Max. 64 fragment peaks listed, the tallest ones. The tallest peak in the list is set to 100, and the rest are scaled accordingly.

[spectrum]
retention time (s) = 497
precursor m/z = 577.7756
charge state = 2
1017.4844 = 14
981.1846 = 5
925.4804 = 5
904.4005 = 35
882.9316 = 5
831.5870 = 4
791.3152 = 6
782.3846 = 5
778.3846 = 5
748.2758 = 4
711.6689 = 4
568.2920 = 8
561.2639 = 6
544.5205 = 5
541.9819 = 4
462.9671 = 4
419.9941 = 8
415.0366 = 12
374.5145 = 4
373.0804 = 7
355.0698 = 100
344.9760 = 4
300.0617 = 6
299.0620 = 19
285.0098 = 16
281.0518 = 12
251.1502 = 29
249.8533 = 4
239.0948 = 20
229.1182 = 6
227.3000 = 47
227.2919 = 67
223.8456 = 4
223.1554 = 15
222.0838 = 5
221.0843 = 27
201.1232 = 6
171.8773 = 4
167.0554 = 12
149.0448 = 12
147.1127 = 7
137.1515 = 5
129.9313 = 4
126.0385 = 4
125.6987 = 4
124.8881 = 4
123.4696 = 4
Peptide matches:
- HLLDDNGQDK (prob. 85%)
Modified residues: none
Monoisotopic mass: 1153.5364 Da
Error: +0.2 ppm
Bond coverage: 5 of 9
Measured neutral mass: 1153.537 Da
Assignments: 147.1127 [y1] | 223.1554 [a2] | 251.1502 [b2] | 561.2639 [y5] | 791.3152 [y7] | 904.4005 [y8] | 1017.4844 [y9]

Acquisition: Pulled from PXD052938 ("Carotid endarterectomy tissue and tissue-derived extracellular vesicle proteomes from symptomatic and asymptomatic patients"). Origin (species): Homo sapiens. Protein digestion was performed with trypsin. Acquisition details: instrument Orbitrap Exploris 480, fragmentation HCD.